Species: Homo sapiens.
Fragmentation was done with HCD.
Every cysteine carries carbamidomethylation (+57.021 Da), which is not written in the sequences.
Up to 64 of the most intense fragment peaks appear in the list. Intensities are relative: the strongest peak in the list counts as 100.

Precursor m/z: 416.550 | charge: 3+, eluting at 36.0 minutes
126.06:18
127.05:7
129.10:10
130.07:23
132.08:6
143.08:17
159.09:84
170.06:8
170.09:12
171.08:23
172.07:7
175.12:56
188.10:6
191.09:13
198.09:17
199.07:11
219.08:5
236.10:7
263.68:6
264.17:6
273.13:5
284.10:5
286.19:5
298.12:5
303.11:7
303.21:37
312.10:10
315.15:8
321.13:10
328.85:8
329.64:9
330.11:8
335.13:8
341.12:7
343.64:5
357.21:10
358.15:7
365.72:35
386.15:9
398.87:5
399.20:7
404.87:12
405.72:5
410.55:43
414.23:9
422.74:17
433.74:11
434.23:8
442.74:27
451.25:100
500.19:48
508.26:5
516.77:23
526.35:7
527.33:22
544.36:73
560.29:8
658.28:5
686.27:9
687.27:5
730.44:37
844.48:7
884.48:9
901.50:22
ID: QSMGNWQIKR (confidence 0.99)
Modified residues: none; Theoretical neutral mass: 1246.6241 Da; Source protein: Prelamin-A/C (LMNA, P02545); Observed mass: 1246.628 Da; Order taken from the database: Q7-I8
Ion assignments: 159.09 [imm. W], 172.07 [int GN], 175.12 [y1], 188.10 [a2], 191.09 [int SM-CO], 198.09 [b2-H2O], 199.07 [b2-NH3], 219.08 [int SM], 264.17 [y4-NH3++], 286.19 [y2-NH3], 303.11 [int MGN], 303.21 [y2], 315.15 [int WQ], 330.11 [b3-NH3], 357.21 [y5-NH3++], 358.15 [int GNW], 365.72 [y5++], 386.15 [b4-H2O], 410.55 [precursor-H2O+++], 414.23 [y6-NH3++], 422.74 [y6++], 442.74 [y7-NH3++], 451.25 [y7++], 500.19 [b5-H2O], 508.26 [y8-NH3++], 516.77 [y8++], 526.35 [y4-H2O], 527.33 [y4-NH3], 544.36 [y4], 560.29 [y9++], 686.27 [b6-H2O], 730.44 [y5], 844.48 [y6], 884.48 [y7-NH3], 901.50 [y7]